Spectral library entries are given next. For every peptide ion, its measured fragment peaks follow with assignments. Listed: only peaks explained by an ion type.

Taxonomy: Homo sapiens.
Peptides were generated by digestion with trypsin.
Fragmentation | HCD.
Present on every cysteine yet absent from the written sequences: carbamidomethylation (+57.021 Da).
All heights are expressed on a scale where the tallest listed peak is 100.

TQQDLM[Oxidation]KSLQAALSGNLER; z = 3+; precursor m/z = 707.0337
173.129 (5) [internal SL-CO]
175.119 (20) [y1]
201.124 (8) [internal SL]
212.103 (6) [b2-H2O]
230.114 (38) [b2]
358.176 (5) [b3]
465.724 (5) [b8-H2O²⁺]
588.310 (44) [y5]
675.342 (100) [y6]
788.427 (65) [y7]
859.460 (44) [y8]
930.502 (46) [y9]
936.981 (10) [y17-NH3²⁺]
1058.560 (9) [y10]
1171.642 (6) [y11]
Est. probability: 0.99

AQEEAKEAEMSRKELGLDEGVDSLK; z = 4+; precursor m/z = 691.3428
129.102 (68) [y1-H2O]
130.087 (12) [y1-NH3]
147.113 (23) [y1]
183.077 (54) [b2-NH3]
200.103 (77) [b2]
229.119 (10) [internal LD]
260.197 (8) [y2]
301.151 (15) [a3]
329.146 (9) [b3]
347.229 (24) [y3]
462.257 (11) [y4]
592.979 (9) [y16³⁺]
618.347 (50) [y6]
672.664 (20) [b18³⁺]
672.997 (35) [b18³⁺ isotope]
673.583 (15) [y24⁴⁺]
686.841 (11) [precursor-H2O⁴⁺]
687.094 (11) [precursor-NH3⁴⁺]
687.345 (14) [precursor-NH3⁴⁺ isotope]
729.381 (11) [y7-H2O]
745.378 (21) [y20³⁺]
747.389 (22) [y7]
769.059 (19) [y21³⁺]
769.396 (34) [y21³⁺ isotope]
812.074 (29) [y22³⁺]
855.092 (100) [y23³⁺]
862.416 (46) [y8]
894.435 (10) [b16²⁺]
988.999 (8) [y18²⁺]
1032.524 (8) [y10]
Est. probability: 0.99

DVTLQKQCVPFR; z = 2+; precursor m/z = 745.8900
101.072 (28) [imm(Q)]
175.119 (41) [y1]
187.108 (51) [a2]
187.144 (10) [internal TL-CO]
215.103 (38) [b2]
215.140 (15) [internal TL]
257.161 (10) [internal QK]
298.140 (51) [b3-H2O]
316.151 (100) [b3]
343.198 (29) [b6²⁺]
411.225 (36) [b4-H2O]
419.241 (80) [y3]
467.750 (9) [y7²⁺]
557.294 (7) [b5]
588.322 (27) [y9²⁺]
630.333 (11) [y10-NH3²⁺]
638.847 (79) [y10²⁺]
667.374 (7) [b6-H2O]
678.340 (36) [y5]
688.381 (11) [y11²⁺]
688.881 (11) [y11²⁺ isotope]
736.887 (36) [precursor-H2O²⁺]
806.396 (73) [y6]
934.494 (78) [y7]
1062.552 (77) [y8]
1175.628 (25) [y9]
1276.689 (11) [y10]
Est. probability: 0.99